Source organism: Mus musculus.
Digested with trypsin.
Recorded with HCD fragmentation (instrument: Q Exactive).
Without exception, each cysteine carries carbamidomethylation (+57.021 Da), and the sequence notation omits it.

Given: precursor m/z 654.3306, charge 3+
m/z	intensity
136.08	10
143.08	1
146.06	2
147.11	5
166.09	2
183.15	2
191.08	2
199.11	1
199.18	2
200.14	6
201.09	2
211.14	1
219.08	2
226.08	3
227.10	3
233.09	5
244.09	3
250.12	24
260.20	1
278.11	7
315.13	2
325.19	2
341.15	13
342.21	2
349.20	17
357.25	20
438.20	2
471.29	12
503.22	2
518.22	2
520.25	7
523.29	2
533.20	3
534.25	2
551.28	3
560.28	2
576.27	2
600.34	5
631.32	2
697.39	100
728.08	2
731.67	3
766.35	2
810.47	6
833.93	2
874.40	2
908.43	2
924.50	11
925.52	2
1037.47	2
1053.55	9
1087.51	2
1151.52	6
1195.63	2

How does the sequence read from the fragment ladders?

The precursor appears at m/z 654.3306 with charge 3+; its neutral mass is 1959.970 Da.

y ions, from the C-terminus, starting at water plus a proton (19.018):
y1 147.11: +128.09 = K
y2 260.20: +113.09 = L/I
y3 357.25: +97.05 = P
y4 471.29: +114.04 = N
y5 600.34: +129.05 = E
y6 697.39: +97.05 = P
y7 810.47: +113.08 = L/I
y8 924.50: +114.03 = N
y9 1053.55: +129.05 = E
y11 1195.63: +142.08 = a mass that would fit A + A
Subtract the last y ion from the whole peptide (MH+): 765.35 = a gap, not read here

Take a proton (1.007) as the start and read the b series from the N-terminus:
b2 278.11: +277.10 = a gap that could be N + Y
b(n) 520.25: +242.14 = a gap that could be E + L/I, or K + N
b(n) 766.35: +246.10 = a gap that could be M(+15.99) + V
b(n) 908.43: +142.08 = a mass that would fit A + A
b(n) 1037.47: +129.04 = E
b(n) 1151.52: +114.05 = N

Combined: [277.10][242.14][246.10][142.08]ENLPENPLK. These steps give only the mass of each gap. Each L may be isoleucine.

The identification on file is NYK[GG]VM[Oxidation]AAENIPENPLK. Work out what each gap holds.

277.10 = NY (calculated 277.106)
242.14 = K[GG] (calculated 242.138)
246.10 = VM[Oxidation] (calculated 246.104)
142.08 = AA (calculated 142.074)
Its calculated mass is 1959.972 Da, and the precursor gives 1959.970.

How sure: 0.99
Fragment annotation: 136.08: imm(Y), 143.08: int(AA), 147.11: y1, 183.15: int(IP-CO), 191.08: int(M[Oxidation]A-CO), 199.11: int(PE-CO), 201.09: int(AE), 211.14: int(IP), 219.08: int(M[Oxidation]A), 226.08: int(EN-H2O), 227.10: int(PE), 244.09: int(EN), 250.12: a2, 260.20: y2, 278.11: b2, 315.13: int(AEN), 325.19: int(NIP), 341.15: int(PEN), 342.21: int(K[GG]V), 349.20: y6(2+), 357.25: y3, 471.29: y4, 503.22: b3-NH3, 520.25: b3, 551.28: int(PENPL), 560.28: int(K[GG]VM[Oxidation]A), 576.27: b9(2+), 600.34: y5, 697.39: y6, 766.35: b5, 810.47: y7, 833.93: y14-NH3(2+), 908.43: b7, 924.50: y8, 1037.47: b8, 1053.55: y9, 1151.52: b9, 1195.63: y11